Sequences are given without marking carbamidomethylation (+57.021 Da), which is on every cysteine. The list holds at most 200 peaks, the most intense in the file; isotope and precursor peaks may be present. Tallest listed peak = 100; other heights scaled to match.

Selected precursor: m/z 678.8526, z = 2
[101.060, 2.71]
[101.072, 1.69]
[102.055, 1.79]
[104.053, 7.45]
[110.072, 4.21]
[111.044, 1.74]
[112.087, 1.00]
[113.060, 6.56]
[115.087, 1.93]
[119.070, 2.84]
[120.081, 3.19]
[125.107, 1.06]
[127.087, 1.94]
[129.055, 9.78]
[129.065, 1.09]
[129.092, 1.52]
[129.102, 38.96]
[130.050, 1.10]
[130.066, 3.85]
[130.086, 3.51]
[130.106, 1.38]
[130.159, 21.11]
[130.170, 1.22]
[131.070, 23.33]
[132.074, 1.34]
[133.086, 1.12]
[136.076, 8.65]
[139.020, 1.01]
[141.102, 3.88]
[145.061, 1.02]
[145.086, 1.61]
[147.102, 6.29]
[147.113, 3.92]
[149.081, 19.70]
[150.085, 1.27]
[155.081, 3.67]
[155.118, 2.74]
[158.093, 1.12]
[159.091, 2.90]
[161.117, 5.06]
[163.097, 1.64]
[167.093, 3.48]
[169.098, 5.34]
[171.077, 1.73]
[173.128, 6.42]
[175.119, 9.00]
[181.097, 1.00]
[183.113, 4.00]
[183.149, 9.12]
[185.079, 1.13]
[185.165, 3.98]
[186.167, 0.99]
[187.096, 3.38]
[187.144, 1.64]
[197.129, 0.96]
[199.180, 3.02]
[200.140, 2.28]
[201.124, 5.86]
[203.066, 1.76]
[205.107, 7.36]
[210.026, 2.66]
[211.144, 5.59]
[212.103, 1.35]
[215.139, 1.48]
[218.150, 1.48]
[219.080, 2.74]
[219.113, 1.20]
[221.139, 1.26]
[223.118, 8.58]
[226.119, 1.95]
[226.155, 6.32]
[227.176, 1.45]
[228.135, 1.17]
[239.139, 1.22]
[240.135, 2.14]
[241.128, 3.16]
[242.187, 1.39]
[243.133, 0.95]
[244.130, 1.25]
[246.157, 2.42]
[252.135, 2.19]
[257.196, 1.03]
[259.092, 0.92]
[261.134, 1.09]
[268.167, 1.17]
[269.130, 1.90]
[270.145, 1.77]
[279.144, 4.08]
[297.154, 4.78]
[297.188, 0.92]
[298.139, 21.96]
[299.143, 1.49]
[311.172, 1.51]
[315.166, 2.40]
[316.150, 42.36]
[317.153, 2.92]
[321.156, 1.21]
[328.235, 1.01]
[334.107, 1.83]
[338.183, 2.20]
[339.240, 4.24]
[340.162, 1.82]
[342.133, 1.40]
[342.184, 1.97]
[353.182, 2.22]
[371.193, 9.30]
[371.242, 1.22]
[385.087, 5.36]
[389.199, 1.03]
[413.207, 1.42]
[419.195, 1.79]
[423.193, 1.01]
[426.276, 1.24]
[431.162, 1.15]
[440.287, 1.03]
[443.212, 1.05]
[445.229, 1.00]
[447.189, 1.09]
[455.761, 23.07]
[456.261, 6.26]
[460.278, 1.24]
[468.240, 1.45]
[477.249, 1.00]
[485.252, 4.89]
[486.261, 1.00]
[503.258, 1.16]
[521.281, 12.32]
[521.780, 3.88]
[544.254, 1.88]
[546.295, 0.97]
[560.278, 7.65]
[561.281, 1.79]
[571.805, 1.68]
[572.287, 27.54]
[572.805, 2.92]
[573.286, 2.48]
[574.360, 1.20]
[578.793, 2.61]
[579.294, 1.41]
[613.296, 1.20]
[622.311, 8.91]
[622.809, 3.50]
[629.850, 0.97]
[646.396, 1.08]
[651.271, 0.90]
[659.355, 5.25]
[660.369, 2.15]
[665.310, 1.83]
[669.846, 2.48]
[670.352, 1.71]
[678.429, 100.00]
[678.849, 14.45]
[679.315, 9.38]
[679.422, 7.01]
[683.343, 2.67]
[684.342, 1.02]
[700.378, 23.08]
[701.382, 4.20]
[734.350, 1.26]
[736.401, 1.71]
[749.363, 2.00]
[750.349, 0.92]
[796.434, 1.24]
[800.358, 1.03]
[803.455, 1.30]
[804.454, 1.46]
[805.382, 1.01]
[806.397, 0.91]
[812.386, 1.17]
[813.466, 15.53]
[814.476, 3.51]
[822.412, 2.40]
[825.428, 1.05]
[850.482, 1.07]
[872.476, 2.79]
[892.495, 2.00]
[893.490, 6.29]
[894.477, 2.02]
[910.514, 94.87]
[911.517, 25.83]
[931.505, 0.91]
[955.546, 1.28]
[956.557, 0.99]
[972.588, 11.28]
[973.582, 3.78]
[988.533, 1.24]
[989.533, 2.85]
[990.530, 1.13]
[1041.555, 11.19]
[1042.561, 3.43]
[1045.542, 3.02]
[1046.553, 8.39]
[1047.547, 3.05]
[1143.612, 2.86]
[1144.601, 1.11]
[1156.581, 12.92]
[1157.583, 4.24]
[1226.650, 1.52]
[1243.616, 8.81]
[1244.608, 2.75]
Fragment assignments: 175.119 is y1, 338.183 is y2, 485.252 is y3, 572.287 is y4, 700.378 is y5, 813.466 is y6, 910.514 is y7, 455.761 is y7^2, 1041.555 is y8, 521.281 is y8^2, 1156.581 is y9, 578.793 is y9^2, 1243.616 is y10, 622.311 is y10^2, 201.124 is b2, 316.150 is b3, 447.189 is b4, 158.093 is y1-NH3, 321.156 is y2-NH3, 796.434 is y6-NH3, 893.490 is y7-NH3, 183.113 is b2-H2O, 298.139 is b3-H2O, 173.128 is a2, 419.195 is a4, 669.846 is precursor-H2O^2, 678.849 is precursor^2, 183.149 is internal PL-CO, 203.066 is internal SD, 211.144 is internal PL, 242.187 is internal LK, 334.107 is internal SDM, 339.240 is internal PLK, 342.184 is internal MPL, 431.162 is internal SDMP, 736.401 is internal PLKSFY, 104.053 is imm(M), 112.087 is imm(R-NH3), 120.081 is imm(F), 136.076 is imm(Y), 299.143 is b3-H2O isotope, 317.153 is b3 isotope, 456.261 is y7^2 isotope, 521.780 is y8^2 isotope, 573.286 is y4 isotope, 579.294 is y9^2 isotope, 622.809 is y10^2 isotope, 670.352 is precursor-H2O^2 isotope, 701.382 is y5 isotope, 814.476 is y6 isotope, 911.517 is y7 isotope, 1042.561 is y8 isotope, 1157.583 is y9 isotope
Possible sequences:
1. LSDMPLKSFYR (0.99)
Error: -0.1 ppm
Share of listed intensity explained: 47%
Bond coverage: 10 of 10
Species: Homo sapiens
Precursor neutral mass: 1355.691 Da

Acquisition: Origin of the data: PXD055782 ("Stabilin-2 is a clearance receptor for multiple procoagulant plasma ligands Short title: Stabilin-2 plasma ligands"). The sample analysed here came from Homo sapiens. Sample details: material: cultured cells incubated with human plasma; treatment: human plasma and biotin (TurboID proximity labeling); extract: streptavidin pull-down of biotinylated proteins. Proteins were digested with trypsin. MS instrument: Q Exactive | fragmentation: HCD.